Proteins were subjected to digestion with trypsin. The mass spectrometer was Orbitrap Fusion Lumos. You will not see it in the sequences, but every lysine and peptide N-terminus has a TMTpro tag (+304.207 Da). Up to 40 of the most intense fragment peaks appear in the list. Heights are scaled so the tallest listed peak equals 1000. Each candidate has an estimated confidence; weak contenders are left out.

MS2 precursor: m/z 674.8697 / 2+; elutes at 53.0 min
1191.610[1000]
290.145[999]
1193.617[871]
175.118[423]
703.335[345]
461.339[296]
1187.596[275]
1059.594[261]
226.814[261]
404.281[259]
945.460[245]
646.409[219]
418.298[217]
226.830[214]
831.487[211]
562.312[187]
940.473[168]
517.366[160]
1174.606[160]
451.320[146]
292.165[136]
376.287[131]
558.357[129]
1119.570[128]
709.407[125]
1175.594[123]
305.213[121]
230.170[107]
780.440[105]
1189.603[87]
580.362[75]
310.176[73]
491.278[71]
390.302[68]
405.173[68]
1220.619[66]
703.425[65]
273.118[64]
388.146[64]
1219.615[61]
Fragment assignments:
175.118	y1
273.118	y2-NH3
290.145	y2
305.213	whole tag
376.287	a1
388.146	y3-NH3
404.281	b1
405.173	y3
517.366	b2
646.409	b3
703.335	y6
703.425	b4
831.487	b5
945.460	y8
1059.594	b7
Best candidate: VLEGQIDDR
Match probability: 99%
Next best: none found
PTMs: only the fixed ones
Chemical formula: C51[13C]7H98N14[15N]2O20
Precursor mass error: -5.2 ppm
Intensity explained: 41%
Bonds covered: 8 of 8
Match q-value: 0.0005
Neutral mass: 1347.725 Da